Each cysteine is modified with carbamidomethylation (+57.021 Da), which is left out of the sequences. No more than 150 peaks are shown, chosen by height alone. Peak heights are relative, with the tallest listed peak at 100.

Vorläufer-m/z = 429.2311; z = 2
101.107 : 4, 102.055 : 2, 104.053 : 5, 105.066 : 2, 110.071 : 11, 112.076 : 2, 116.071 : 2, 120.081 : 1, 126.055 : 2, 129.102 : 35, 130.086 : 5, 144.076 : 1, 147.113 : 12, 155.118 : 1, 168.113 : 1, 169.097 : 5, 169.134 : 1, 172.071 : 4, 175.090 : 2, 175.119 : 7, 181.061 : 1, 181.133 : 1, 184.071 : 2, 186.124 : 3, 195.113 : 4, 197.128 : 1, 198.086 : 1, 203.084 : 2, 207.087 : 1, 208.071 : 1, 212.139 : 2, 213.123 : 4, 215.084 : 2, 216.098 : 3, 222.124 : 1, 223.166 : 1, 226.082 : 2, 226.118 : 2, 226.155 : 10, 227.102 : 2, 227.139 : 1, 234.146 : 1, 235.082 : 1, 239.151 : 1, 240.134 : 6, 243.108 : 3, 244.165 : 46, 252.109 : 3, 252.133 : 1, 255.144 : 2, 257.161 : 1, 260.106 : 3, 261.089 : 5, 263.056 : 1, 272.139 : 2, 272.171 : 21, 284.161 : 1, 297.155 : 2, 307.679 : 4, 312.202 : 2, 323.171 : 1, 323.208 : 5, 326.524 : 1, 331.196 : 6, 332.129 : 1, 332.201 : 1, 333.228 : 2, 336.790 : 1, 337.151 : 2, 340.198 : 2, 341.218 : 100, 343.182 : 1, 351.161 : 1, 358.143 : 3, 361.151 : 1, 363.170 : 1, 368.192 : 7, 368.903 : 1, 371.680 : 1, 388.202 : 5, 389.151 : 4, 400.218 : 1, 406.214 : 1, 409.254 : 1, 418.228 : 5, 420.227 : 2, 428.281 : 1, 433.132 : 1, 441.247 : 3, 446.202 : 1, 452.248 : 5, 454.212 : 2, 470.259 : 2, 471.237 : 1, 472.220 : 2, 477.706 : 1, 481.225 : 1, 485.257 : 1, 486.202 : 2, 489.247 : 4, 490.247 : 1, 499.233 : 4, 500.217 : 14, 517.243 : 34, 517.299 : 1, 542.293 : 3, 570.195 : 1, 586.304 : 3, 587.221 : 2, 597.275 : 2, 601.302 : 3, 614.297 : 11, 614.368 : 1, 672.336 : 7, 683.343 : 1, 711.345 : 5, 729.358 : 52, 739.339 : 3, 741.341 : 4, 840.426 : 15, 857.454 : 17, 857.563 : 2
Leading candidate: KGAMEPPK
Estimated confidence: 0.99
Formula: C37H64N10O11S | Calculated mass: 856.4477 Da | Mass error: -0.0 ppm | Matched intensity: 70% | Bond coverage: 7 of 7 | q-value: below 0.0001 | Source protein: Myomesin-1 (Myom1, Q62234) | Protein positions: 1654-1661 | Species: Mus musculus | Stretches of unproven order: none
Ions assigned: 341.218 y3, 729.358 y7, 244.165 y2, 129.102 y1-H2O, 517.243 b5, 857.454 precursor, 500.217 b5-NH3, 147.113 y1, 614.297 b6, 226.155 y2-H2O, 672.336 y6, 240.134 b3-NH3, 323.208 y3-H2O, 452.248 y4-H2O, 130.086 y1-NH3, 169.097 b2-NH3, 261.089 internal ME, 711.345 b7, 104.053 imm(M), 388.202 b4, 101.107 a1, 195.113 internal PP, 499.233 b5-H2O, 489.247 a5, 389.151 internal GAME, 260.106 internal GAM, 586.304 a6, 358.143 internal MEP, 601.302 y5, 186.124 b2, 470.259 y4, 597.275 b6-NH3, 420.227 precursor-H2O++, 102.055 imm(E), 227.102 internal EP, 175.090 internal AM-CO, 203.084 internal AM, 257.161 b3, 168.113 b2-H2O, 239.151 b3-H2O, 227.139 y2-NH3, 332.129 internal AME, 490.247 a5 isotope

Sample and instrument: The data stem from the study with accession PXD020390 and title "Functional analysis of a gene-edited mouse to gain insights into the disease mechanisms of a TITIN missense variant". This sample is of Mus musculus origin. Sample details: material: heart. The enzyme used for digestion was trypsin. What were the spectra measured on? Q Exactive.